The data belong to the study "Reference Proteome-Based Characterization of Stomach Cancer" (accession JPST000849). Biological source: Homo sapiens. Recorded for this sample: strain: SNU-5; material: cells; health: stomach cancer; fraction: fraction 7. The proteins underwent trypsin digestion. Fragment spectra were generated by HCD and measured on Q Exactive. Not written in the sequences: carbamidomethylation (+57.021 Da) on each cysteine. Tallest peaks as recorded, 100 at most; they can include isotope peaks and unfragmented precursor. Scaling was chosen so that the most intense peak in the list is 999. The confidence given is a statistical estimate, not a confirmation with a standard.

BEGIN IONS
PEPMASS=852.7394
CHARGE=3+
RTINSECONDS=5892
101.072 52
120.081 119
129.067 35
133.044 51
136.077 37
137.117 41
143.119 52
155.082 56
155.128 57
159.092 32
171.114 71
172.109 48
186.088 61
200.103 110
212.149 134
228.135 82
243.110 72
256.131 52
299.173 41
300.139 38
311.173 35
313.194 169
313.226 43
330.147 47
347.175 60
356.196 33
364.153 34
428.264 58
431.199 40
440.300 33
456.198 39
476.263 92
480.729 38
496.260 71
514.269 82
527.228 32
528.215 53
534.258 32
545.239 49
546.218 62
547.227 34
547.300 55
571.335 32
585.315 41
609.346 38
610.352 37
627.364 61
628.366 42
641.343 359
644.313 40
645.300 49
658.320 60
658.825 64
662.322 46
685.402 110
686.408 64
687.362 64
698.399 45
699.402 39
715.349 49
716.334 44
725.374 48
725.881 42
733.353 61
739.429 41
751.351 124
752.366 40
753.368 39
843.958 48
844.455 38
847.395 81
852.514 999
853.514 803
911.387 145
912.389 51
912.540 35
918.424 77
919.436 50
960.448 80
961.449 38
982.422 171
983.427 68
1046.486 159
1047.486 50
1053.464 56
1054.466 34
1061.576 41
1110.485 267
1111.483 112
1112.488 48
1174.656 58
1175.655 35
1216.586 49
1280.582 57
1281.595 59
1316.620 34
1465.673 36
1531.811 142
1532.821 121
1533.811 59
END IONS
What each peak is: 101.072 (a1), 120.081 (immonium F), 129.067 (int(GA)), 133.044 (immonium C(cam)), 136.077 (immonium Y), 137.117 (y1-H2O), 143.119 (int(VA-CO)), 155.128 (y1), 171.114 (int(VA)), 172.109 (a2), 186.088 (int(GQ)), 200.103 (b2), 212.149 (y2), 228.135 (int(GLG)), 243.110 (int(GQG)), 299.173 (int(LGQ)), 313.194 (y3), 330.147 (b3-NH3), 347.175 (b3), 356.196 (int(LGQG)), 364.153 (int(FTD)), 431.199 (b4-NH3), 456.198 (y8++), 476.263 (y4), 527.228 (y10++), 545.239 (b5-H2O), 546.218 (b5-NH3), 547.300 (y5), 644.313 (b6-H2O), 645.300 (b6-NH3), 662.322 (b6), 687.362 (y7-CH4SO), 715.349 (b7-H2O), 716.334 (b7-NH3), 733.353 (b7), 751.351 (y7), 847.395 (y8-CH4SO), 911.387 (y8), 912.389 (y8 13C), 918.424 (y9-CH4SO), 919.436 (y9-CH4SO 13C), 960.448 (b10-H2O), 961.449 (b10-H2O 13C), 982.422 (y9), 983.427 (y9 13C), 1046.486 (y22-NH3++), 1053.464 (y10), 1054.466 (y10 13C), 1110.485 (y11), 1111.483 (y11 13C), 1112.488 (y11 13C2), 1216.586 (y13-CH4SO), 1280.582 (y13), 1281.595 (y13 13C), 1316.620 (b14-NH3), 1465.673 (y15)
Peptide candidates:
1. QAFTDVATGSLGQGLGAACGM(+15.99)AYTGK(+8.01), probability 99%
Modified residues: oxidation on M21 and a heavy SILAC label on K26 | Calculated mass: 2555.1876 Da | Mass error: +3.4 ppm | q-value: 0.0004 | Protein match: Transketolase (TKT, P29401) | Position in protein: 115-140 | Precursor neutral mass: 2555.196 Da | Stretches of unproven order: Q1-A2, T4-V6, T8-L11, G12-Q13, G14-L15, G20-M21